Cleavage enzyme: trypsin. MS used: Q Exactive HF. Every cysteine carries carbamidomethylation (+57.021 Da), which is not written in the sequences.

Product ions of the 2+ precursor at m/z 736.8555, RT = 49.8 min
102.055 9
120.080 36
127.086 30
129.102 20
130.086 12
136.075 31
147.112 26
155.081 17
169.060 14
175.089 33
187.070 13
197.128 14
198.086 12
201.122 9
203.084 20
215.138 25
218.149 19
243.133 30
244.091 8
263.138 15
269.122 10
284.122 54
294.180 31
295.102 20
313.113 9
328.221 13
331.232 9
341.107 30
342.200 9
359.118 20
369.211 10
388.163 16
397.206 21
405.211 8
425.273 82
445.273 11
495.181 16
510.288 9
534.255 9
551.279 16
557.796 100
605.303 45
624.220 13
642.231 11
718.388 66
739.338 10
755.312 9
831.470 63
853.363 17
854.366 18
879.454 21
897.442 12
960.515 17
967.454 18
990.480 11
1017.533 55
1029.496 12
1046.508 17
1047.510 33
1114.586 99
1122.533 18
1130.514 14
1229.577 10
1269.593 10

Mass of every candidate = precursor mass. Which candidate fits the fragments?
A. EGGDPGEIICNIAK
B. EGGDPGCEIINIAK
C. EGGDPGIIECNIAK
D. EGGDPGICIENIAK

A

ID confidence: firm, 99%
Annotated peaks:
y10(2+): 557.80
y10: 1114.59
y6: 718.39
y7: 831.47
y9: 1017.53
int. PGE: 284.12
y5: 605.30
int. PG-CO: 127.09
int. EI: 243.13
b4-H2O: 341.11
y1: 147.11
int. EI-CO: 215.14
int. PGEI: 397.21
b4: 359.12
y1-H2O: 129.10
y2: 218.15
int. PG: 155.08
y8: 960.52
int. ICN: 388.16
b6-H2O: 495.18
b2-H2O: 169.06
b7-H2O: 624.22
b2: 187.07
y1-NH3: 130.09
b7: 642.23
y4: 445.27
a1: 102.06
y2-NH3: 201.12
y3: 331.23
b8: 755.31
int. PGEII: 510.29
b3: 244.09